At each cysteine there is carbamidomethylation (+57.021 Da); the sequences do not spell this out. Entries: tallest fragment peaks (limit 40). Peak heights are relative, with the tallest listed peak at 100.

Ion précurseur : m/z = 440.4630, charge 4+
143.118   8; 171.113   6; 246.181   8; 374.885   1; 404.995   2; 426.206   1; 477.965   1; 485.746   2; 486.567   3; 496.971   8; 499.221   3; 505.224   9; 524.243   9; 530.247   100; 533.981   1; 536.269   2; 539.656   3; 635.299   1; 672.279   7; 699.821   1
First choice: GLMRDDTLHETEDVK (near certain)
Modified residues: none
Mass error: -1.4 ppm
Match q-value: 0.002
Organism: Mus musculus
Precursor neutral mass: 1757.823 Da
Order not shown by the fragments: R4-D6, L8-T11, V14-K15
Peaks accounted for: 143.118 a_2; 171.113 b_2; 246.181 y_2; 426.206 y_14^4; 485.746 y_8^2; 486.567 y_12^3; 505.224 b_13^3; 530.247 y_13^3; 536.269 y_9^2; 635.299 b_11^2; 699.821 b_12^2

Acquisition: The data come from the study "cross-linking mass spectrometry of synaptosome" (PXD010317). The sample was taken from Mus musculus. The sample: run type: fraction series; strain: C57BL/6; material: hippocampus; extract: synaptosome fraction; treatment: DSSO cross-linking; fraction: SCX fraction 18. enzyme=trypsin. MS instrument: LTQ Orbitrap Elite | fragmentation: CID.